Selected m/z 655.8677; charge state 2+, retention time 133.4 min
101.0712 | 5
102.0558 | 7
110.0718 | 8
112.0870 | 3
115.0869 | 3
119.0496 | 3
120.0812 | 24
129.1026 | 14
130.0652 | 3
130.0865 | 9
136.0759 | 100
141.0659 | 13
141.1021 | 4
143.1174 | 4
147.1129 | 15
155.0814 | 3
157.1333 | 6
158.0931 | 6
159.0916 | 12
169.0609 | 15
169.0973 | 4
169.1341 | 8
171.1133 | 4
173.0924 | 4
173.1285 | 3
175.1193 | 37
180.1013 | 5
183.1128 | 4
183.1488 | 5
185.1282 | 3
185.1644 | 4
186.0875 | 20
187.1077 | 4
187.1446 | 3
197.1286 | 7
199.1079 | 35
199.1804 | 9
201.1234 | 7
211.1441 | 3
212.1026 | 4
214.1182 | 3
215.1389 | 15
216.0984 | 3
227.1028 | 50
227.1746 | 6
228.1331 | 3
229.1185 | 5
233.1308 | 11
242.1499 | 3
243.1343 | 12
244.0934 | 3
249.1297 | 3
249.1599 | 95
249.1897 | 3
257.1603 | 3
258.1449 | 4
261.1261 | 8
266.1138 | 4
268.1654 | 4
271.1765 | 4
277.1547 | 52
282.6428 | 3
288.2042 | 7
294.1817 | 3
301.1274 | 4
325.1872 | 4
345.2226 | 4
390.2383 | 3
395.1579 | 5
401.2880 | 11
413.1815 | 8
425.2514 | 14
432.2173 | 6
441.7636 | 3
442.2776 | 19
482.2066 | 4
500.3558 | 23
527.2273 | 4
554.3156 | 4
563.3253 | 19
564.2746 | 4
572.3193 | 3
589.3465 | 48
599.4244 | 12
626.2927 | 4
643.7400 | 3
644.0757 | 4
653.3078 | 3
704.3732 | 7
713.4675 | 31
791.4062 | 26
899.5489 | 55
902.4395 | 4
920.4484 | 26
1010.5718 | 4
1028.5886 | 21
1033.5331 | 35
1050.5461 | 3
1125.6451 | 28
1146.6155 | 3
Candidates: {"ANPEWNVVLLR": 0.99}
Mods: none
Formula: C60H95N17O16
Mass error: +5.0 ppm
Explained intensity: 29%
Cleavages seen: 9 of 10
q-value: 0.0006
Precursor neutral mass: 1309.721 Da
Interpreted peaks: 102.0558 is immonium E | 112.0870 is immonium R-NH3 | 158.0931 is a2 | 159.0916 is immonium W | 169.0609 is b2-NH3 | 175.1193 is y1 | 186.0875 is b2 | 266.1138 is b3-NH3 | 271.1765 is y2-NH3 | 288.2042 is y2 | 395.1579 is b4-NH3 | 401.2880 is y3 | 413.1815 is int. PEW | 441.7636 is y7-NH3++ | 500.3558 is y4 | 527.2273 is int. NPEW | 554.3156 is y9-H2O++ | 563.3253 is y9++ | 599.4244 is y5 | 626.2927 is int. PEWNV | 713.4675 is y6 | 899.5489 is y7 | 1010.5718 is y8-H2O | 1028.5886 is y8 | 1125.6451 is y9
Likely co-fragmented peptide: YLLESDFPGIR, 2+, precursor 655.35. Ions: 277.1547 is b2 | 345.2226 is y3 | 390.2383 is b3 | 442.2776 is y4 | 589.3465 is y5 | 704.3732 is y6 | 791.4062 is y7 | 920.4484 is y8 | 1033.5331 is y9 | 1146.6155 is y10

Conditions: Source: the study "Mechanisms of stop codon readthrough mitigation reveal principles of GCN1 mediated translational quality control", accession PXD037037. Species listed for the study: Caenorhabditis elegans and Homo sapiens. Protease used: trypsin. Mass spectrometer: Q Exactive HF. Fragmentation method: HCD.